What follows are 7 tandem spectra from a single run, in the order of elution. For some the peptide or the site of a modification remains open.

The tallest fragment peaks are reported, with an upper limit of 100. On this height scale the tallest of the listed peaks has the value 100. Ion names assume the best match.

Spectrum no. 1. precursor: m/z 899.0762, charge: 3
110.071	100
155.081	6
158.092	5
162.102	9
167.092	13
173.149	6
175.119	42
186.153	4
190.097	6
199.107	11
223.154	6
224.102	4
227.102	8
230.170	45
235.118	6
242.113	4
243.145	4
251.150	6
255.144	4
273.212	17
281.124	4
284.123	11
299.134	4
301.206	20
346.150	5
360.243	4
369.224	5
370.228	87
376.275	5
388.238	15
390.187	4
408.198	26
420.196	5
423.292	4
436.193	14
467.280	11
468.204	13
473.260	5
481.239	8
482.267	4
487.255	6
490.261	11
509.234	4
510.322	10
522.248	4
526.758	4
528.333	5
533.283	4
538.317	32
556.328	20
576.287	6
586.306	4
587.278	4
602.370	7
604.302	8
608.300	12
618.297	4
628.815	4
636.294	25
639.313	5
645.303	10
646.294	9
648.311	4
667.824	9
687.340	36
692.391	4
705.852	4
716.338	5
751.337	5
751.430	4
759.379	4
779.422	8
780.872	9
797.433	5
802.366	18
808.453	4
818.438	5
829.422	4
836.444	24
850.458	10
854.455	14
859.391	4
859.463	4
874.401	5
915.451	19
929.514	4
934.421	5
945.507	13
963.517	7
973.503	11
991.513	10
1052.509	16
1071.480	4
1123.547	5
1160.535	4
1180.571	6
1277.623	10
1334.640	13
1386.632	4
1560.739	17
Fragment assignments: 175.119 y1 +R, 490.261 y4 +SLD, 604.302 y5 +N, 751.337 y6 +M(ox), 301.206 b1 +(tmt)-A, 468.204 b2 +S(ph), 636.294 b4 +PA, 934.421 b8, 1071.480 b9 +H, 158.092 y1-NH3, 587.278 y5-NH3, 687.340 y6-CH4SO, 802.366 y7-CH4SO, 915.451 y8-CH4SO, 1052.509 y9-CH4SO, 1123.547 y10-CH4SO, 1180.571 y11-CH4SO, 1277.623 y12-CH4SO, 1334.640 y13-CH4SO, 1560.739 y15-CH4SO, 370.228 b2-H3PO4, 467.280 b3-H3PO4, 538.317 b4-H3PO4, 692.391 b6-H3PO4, 779.422 b7-H3PO4, 859.391 b7-H2O, 836.444 b8-H3PO4, 973.503 b9-H3PO4, 487.255 b9-H3PO4 2+, 628.815 b12-H3PO4 2+, 705.852 b14-H3PO4 2+, 273.212 a1, 608.300 a4, 155.081 int PG, 199.107 int PE-CO, 223.154 int HL-CO, 224.102 int PGS-H2O, 227.102 int PE, 235.118 int HP, 242.113 int PGS, 251.150 int HL, 284.123 int PEG, 299.134 int PGSG, 436.193 int PGSGH, 509.234 int PEGPGA, 110.071 Imm-H, 230.170 cleaved tag
Match: (tmt)-AS(ph)PAPGSGHPEGPGAHLDM(ox)NSLDR, 99%
Explained intensity: 67% | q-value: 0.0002 | From protein: Mitochondrial import receptor subunit TOM70 (TOMM70, O94826)

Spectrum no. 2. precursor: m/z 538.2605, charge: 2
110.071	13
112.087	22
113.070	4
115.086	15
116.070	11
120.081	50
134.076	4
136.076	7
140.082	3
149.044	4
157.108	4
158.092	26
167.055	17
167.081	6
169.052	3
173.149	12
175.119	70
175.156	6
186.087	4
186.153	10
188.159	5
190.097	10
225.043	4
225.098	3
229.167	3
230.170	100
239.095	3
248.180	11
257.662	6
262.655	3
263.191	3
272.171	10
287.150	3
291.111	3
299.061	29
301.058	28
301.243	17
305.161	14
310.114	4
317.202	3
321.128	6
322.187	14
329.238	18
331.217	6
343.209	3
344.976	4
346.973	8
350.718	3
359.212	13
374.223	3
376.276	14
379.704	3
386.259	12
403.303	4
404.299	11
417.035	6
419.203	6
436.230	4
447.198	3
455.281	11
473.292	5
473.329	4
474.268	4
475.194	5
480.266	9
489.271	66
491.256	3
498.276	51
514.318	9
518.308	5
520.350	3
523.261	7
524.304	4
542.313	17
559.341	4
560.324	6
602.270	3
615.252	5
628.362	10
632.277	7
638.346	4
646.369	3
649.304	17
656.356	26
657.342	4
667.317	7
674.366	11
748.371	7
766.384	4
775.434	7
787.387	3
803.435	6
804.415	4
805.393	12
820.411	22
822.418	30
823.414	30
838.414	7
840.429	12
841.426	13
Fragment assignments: 175.119 y1 +R, 322.187 y2 +F, 436.230 y3 +N, 523.261 y4 +S, 329.238 b1 +(tmt)-V, 386.259 b2 +G, 157.108 y1-H2O, 158.092 y1-NH3, 305.161 y2-NH3, 419.203 y3-NH3, 649.304 y6-H3PO4, 455.281 b3-H3PO4, 542.313 b4-H3PO4, 656.356 b5-H3PO4, 301.243 a1, 489.271 precursor-H3PO4 2+, 112.087 Imm-R-NH3, 120.081 Imm-F, 230.170 cleaved tag
Match: (tmt)-VGS(ph)SNFR, 70% / (tmt)-VGSS(ph)NFR, 30%
The fragments leave the site open.
From protein: Keratin, type II cytoskeletal 8 (KRT8, P05787)

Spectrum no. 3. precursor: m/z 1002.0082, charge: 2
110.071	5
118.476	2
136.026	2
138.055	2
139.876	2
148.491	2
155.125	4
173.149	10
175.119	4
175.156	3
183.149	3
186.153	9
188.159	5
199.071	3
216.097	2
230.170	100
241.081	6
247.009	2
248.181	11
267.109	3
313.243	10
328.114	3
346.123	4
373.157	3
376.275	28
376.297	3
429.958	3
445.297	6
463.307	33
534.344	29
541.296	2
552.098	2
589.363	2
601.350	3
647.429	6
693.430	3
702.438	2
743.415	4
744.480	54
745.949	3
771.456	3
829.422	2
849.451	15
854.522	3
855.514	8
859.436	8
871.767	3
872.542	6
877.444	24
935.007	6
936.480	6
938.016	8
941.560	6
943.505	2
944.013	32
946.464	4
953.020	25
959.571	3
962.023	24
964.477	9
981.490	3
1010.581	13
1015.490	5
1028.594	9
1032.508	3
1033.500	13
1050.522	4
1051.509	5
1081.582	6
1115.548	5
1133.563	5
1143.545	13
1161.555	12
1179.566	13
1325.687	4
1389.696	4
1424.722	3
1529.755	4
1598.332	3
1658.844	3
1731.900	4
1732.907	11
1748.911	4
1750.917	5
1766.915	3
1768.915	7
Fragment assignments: 376.275 y1 +K(tmt), 463.307 y2 +S, 534.344 y3 +A, 647.429 y4 +L, 744.480 y5 +P, 872.542 y6 +Q, 346.123 b3 +(ac)-SES, 877.444 b6 +SSK(tmt), 964.477 b7 +S, 445.297 y2-H2O, 854.522 y6-H2O, 855.514 y6-NH3, 941.560 y7-H3PO4, 1028.594 y8-H3PO4, 693.430 y9-H3PO4 2+, 241.081 b2-H2O, 328.114 b3-H2O, 859.436 b6-H2O, 946.464 b7-H2O, 1033.500 b8-H3PO4, 1161.555 b9-H3PO4, 1529.755 b13-H3PO4, 849.451 a6, 936.480 a7, 953.020 precursor-H3PO4 2+, 230.170 cleaved tag
Match: (ac)-SESSSK(tmt)SS(ph)QPLASK(tmt), 85% / (ac)-SESSSK(tmt)S(ph)SQPLASK(tmt), 15%
The fragments leave the site open.
Explained intensity: 57% | From protein: High mobility group protein HMG-I/HMG-Y (HMGA1, P17096)

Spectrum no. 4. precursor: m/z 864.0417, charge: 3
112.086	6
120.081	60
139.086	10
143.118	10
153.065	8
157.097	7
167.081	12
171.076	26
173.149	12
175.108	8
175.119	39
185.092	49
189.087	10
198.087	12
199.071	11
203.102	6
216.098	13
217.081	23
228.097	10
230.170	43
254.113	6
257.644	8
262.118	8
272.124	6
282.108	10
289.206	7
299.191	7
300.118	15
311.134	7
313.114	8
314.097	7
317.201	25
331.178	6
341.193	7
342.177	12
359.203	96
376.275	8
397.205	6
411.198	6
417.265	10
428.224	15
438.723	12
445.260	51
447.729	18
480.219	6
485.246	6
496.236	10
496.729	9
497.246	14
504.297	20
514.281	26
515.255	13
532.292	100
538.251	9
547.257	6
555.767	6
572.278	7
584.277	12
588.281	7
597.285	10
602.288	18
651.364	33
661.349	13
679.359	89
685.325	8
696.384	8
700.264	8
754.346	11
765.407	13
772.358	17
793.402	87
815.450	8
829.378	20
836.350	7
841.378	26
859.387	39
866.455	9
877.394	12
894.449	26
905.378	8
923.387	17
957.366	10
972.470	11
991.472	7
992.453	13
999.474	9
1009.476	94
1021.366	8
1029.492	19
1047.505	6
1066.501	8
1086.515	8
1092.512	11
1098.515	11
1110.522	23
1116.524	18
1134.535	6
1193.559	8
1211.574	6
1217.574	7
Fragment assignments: 175.119 y1 +R, 359.203 y3 +PS, 700.264 y6 +SSS(ph), 1021.366 y9 +SSM(ox), 317.201 b1 +(tmt)-S, 445.260 b2 +Q, 532.292 b3 +S, 679.359 b4 +F, 793.402 b5 +N, 894.449 b6 +T, 1009.476 b7 +D, 1110.522 b8 +T, 1211.574 b9 +T, 341.193 y3-H2O, 342.177 y3-NH3, 428.224 y4-H3PO4, 515.255 y5-H3PO4, 602.288 y6-H3PO4, 836.350 y8-H3PO4, 923.387 y9-H3PO4, 957.366 y9-CH4SO, 514.281 b3-H2O, 661.349 b4-H2O, 991.472 b7-H2O, 992.453 b7-NH3, 1092.512 b8-H2O, 1193.559 b9-H2O, 289.206 a1, 417.265 a2, 504.297 a3, 651.364 a4, 765.407 a5, 866.455 a6, 157.097 int PS-CO, 167.081 int PS-H2O, 171.076 int TS-H2O, 175.108 int TT-CO, 185.092 int PS, 189.087 int TS, 198.087 int QS-H2O, 199.071 int TD-H2O, 203.102 int TT, 216.098 int QS, 217.081 int TD, 262.118 int FN, 112.086 Imm-R-NH3, 120.081 Imm-F, 230.170 cleaved tag
Match: (tmt)-SQSFNTDTTTSGISSM(ox)SSS(ph)PSR, 98%
Explained intensity: 69% | From protein: Rapamycin-insensitive companion of mTOR (RICTOR, Q6R327)

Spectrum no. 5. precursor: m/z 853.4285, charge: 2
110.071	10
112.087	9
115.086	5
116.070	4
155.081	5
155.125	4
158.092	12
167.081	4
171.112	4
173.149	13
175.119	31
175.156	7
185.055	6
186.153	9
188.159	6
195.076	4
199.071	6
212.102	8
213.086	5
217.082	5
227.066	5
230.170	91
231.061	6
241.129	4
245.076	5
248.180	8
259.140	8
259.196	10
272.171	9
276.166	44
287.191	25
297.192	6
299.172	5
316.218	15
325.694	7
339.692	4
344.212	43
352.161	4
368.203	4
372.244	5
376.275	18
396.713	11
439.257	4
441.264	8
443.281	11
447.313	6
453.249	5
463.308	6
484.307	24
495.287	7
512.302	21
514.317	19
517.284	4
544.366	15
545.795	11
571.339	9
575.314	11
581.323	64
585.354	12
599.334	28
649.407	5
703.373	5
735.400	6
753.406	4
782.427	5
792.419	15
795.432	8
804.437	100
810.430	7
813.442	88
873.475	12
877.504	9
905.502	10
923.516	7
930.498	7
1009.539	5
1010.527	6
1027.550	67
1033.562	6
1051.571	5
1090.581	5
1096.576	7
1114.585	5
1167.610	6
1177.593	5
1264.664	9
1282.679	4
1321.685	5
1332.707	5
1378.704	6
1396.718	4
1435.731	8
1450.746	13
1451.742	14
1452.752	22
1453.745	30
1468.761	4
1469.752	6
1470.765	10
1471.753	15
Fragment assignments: 175.119 y1 +R, 276.166 y2 +T, 575.314 y5 +GLE, 703.373 y6 +Q, 873.475 y8 +GL, 930.498 y9 +G, 1027.550 y10 +P, 287.191 b1 +(tmt)-G, 344.212 b2 +G, 441.264 b3 +P, 512.302 b4 +A, 158.092 y1-NH3, 259.140 y2-NH3, 1009.539 y10-H2O, 1010.527 y10-NH3, 1096.576 y11-H3PO4, 1167.610 y12-H3PO4, 1264.664 y13-H3PO4, 1321.685 y14-H3PO4, 581.323 b5-H3PO4, 735.400 b7-H3PO4, 792.419 b8-H3PO4, 905.502 b9-H3PO4, 1033.562 b10-H3PO4, 1090.581 b11-H3PO4, 1332.707 b13-H3PO4, 259.196 a1, 316.218 a2, 484.307 a4, 804.437 precursor-H3PO4 2+, 155.081 int GP, 171.112 int GL, 212.102 int PGG, 299.172 int GLQ, 112.087 Imm-R-NH3, 230.170 cleaved tag
Match: (tmt)-GGPAS(ph)PGGLQGLETR, 99%
Explained intensity: 54% | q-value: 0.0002 | From protein: Holliday junction recognition protein (HJURP, Q8NCD3)

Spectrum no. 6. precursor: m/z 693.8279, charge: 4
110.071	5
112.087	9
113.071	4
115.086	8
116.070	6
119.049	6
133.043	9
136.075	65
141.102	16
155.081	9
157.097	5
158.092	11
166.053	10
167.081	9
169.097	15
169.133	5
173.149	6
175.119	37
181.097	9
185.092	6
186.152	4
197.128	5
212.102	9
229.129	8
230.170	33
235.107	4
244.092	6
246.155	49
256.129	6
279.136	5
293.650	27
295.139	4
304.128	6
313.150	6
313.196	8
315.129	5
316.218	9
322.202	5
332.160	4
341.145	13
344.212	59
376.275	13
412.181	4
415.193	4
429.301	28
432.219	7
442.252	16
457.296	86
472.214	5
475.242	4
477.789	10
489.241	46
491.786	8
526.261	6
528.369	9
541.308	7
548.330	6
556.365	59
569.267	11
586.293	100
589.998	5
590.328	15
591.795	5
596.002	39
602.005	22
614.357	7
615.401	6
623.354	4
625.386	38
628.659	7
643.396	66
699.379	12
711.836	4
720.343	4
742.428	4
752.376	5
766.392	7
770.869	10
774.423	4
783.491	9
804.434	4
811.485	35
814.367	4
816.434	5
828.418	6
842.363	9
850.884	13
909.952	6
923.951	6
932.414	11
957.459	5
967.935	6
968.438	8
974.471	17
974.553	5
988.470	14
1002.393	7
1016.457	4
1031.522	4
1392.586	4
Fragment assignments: 175.119 y1 +R, 246.155 y2 +A, 432.219 y4 +GE, 489.241 y5 +G, 586.293 y6 +P, 293.650 y6 2+, 699.379 y7 +I, 828.418 y8 +E, 957.459 y9 +E, 344.212 b1 +(tmt)-N, 457.296 b2 +L, 556.365 b3 +V, 643.396 b4 +S, 811.485 b6 +PA, 974.553 b7 +Y, 158.092 y1-NH3, 229.129 y2-NH3, 415.193 y4-NH3, 472.214 y5-NH3, 569.267 y6-NH3, 591.795 y11-H3PO4 2+, 1392.586 y12-NH3, 720.343 y13-H3PO4 2+, 770.869 y14-H3PO4 2+, 850.884 y15-H3PO4 2+, 932.414 y16-H3PO4 2+, 967.935 y17-H3PO4 2+, 1016.457 y18-H3PO4 2+, 625.386 b4-H2O, 923.951 b14-H3PO4 2+, 988.470 b15-H3PO4 2+, 316.218 a1, 429.301 a2, 528.369 a3, 615.401 a4, 783.491 a6, 141.102 int PA-CO, 155.081 int PG, 157.097 int SP-CO, 167.081 int SP-H2O, 169.097 int PA, 185.092 int SP, 212.102 int PGG, 235.107 int AY, 244.092 int GGE, 256.129 int SPA, 315.129 int GGEA, 332.160 int PAY, 341.145 int PGGE, 412.181 int PGGEA, 112.087 Imm-R-NH3, 133.043 Imm-C(cam), 136.075 Imm-Y, 230.170 cleaved tag, 968.438 y17-H3PO4 2+ 13C
Match: (tmt)-NLVSPAYC(cam)TQES(ph)REEIPGGEAR, 98%
Explained intensity: 75% | From protein: Gamma-taxilin (TXLNG, Q9NUQ3)

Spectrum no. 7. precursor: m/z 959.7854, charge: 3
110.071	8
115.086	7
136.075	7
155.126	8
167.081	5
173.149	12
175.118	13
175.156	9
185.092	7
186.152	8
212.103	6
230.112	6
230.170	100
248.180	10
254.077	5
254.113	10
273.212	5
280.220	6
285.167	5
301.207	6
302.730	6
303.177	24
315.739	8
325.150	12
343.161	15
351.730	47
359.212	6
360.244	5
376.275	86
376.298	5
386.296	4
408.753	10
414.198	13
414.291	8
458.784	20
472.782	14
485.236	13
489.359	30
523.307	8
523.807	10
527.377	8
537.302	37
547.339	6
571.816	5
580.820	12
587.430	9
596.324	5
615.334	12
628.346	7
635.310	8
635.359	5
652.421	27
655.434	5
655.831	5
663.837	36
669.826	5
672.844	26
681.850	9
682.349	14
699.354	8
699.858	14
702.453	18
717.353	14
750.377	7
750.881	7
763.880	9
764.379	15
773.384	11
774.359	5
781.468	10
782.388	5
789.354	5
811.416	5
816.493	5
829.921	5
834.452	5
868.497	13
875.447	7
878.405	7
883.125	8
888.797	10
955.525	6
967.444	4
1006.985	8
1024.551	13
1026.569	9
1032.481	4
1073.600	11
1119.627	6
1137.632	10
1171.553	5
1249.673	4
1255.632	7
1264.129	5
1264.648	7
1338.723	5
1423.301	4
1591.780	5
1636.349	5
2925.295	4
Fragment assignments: 376.275 y1 +K(tmt), 489.359 y2 +I, 652.421 y3 +Y, 781.468 y4 +E, 868.497 y5 +S, 955.525 y6 +S, 587.430 b1 +(tmt)-K(tmt), 702.453 b2 +D, 351.730 b2 2+, 816.493 b3 +N, 408.753 b3 2+, 472.782 b4 2+ +Q, 1073.600 b5 +E, 537.302 b5 2+, 580.820 b6 2+ +S, 878.405 b11 2+, 1024.551 y7-H3PO4, 1137.632 y8-H3PO4, 571.816 b6-H2O 2+, 615.334 b7-H3PO4 2+, 672.844 b8-H3PO4 2+, 136.075 Imm-Y, 230.170 cleaved tag
Match: (tmt)-K(tmt)DNQESS(ph)DAELS(ph)SSEYIK(tmt), 65% / (tmt)-K(tmt)DNQES(ph)SDAELS(ph)SSEYIK(tmt), 25%
The fragments leave the site open.
From protein: Chromosome alignment-maintaining phosphoprotein 1 (CHAMP1, Q96JM3)

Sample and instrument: Sample origin: Homo sapiens. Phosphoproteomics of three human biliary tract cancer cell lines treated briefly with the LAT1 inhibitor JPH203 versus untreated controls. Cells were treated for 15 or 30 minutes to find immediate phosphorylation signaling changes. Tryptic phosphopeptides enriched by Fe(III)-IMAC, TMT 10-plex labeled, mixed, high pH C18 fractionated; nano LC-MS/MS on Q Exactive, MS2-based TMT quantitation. Sample conditions: material: biliary tract cancer cells; strain: KKU-100; time: 15 min; extract: Fe(III)-IMAC phosphopeptide enrichment. Enzyme: trypsin. What were the spectra measured on? Q Exactive.